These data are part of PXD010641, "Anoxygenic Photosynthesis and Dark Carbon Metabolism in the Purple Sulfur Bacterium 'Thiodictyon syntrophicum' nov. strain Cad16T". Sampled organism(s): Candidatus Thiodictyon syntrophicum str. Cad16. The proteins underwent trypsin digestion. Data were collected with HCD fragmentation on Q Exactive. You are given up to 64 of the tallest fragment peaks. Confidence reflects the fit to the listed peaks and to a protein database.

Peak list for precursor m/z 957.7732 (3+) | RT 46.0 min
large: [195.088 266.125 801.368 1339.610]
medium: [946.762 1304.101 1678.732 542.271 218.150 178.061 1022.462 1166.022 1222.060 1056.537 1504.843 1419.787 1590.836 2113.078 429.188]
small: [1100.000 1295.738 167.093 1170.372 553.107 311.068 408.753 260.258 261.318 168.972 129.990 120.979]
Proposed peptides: {"GHAYLMGVVQHPYGESDTGAPGANEDAK": "90%"}
PTMs: none; Molecular formula: C123H183N35O43S; Calculated mass: 2870.2930 Da; Backbone bonds with an ion: 10 of 27; Organism: Candidatus Thiodictyon; Neutral mass: 2870.298 Da; Order not shown by the fragments: G1-H2, G7-Q10, P12-A20, P21-E25, A27-K28
Interpreted peaks:
195.088	b2+
266.125	b3+
801.368	y8+
1678.732	y17+
542.271	b5+
218.150	y2+
1222.060	y24++
1056.537	b10+
429.188	b4+
1100.000	y22++
167.093	y3++